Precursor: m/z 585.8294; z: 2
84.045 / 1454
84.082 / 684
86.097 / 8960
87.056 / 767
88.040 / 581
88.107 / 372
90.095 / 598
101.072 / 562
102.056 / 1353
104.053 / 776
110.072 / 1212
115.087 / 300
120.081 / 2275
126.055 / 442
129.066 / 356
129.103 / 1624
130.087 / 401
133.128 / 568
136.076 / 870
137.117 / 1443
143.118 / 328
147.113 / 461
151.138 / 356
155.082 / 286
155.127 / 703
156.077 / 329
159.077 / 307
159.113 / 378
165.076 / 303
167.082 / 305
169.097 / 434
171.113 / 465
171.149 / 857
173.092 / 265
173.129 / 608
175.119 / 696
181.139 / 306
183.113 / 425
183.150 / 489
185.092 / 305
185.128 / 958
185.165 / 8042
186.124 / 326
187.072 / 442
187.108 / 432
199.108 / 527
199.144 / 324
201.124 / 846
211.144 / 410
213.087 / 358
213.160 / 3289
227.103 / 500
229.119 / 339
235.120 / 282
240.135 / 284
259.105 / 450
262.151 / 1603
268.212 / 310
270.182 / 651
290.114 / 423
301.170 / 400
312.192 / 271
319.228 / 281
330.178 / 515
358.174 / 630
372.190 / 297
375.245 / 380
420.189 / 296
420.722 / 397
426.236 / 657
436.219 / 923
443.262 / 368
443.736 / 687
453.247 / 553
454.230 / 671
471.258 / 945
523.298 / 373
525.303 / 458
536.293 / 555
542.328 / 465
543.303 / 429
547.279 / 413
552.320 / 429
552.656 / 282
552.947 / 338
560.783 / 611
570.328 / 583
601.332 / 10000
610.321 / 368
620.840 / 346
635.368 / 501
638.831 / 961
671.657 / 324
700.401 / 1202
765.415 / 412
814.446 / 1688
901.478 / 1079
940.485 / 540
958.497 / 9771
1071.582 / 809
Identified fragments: 175.119 [y1]; 262.151 [y2]; 601.332 [y5]; 301.170 [y5++]; 700.401 [y6]; 814.446 [y7]; 901.478 [y8]; 958.497 [y9]; 1071.582 [y10]; 536.293 [y10++]; 213.160 [b2]; 270.182 [b3]; 471.258 [b5]; 570.328 [b6]; 940.485 [y9-H2O]; 453.247 [b5-H2O]; 454.230 [b5-NH3]; 552.320 [b6-H2O]; 185.165 [a2]; 443.262 [a5]; 542.328 [a6]; 143.118 [internal LG-CO]; 171.113 [internal LG]; 183.150 [internal PL-CO]; 211.144 [internal PL]; 259.105 [internal GSN]; 358.174 [internal GSNV]; 372.190 [internal LGSN]; 84.045 [immonium E-H2O]; 86.097 [immonium L/I]; 87.056 [immonium N]; 102.056 [immonium E]
Match: VLGSNVPLESR - near certain
Modifications: none | Share of listed intensity explained: 62% | Cleavages seen: 8 of 10 | Taxon: Homo sapiens | Precursor neutral mass: 1169.644 Da | Stretches of unproven order: P7-E9

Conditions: Sample organism: Homo sapiens. The study maps ATR-dependent phosphorylation in human cells under replication stress induced by hydroxyurea. U2OS cells were SILAC-labelled and treated with hydroxyurea with or without the ATR inhibitor VE-821 for 2 h. Phosphopeptides were quantified in two biological experiments. Experimental condition: strain: U2OS; material: cells; time: 2 h; extract: TiO2 phosphopeptide enrichment; method: SILAC; Q Exactive; fraction: TiO2 round 1, SCX fraction 03. Ions fragmented via HCD.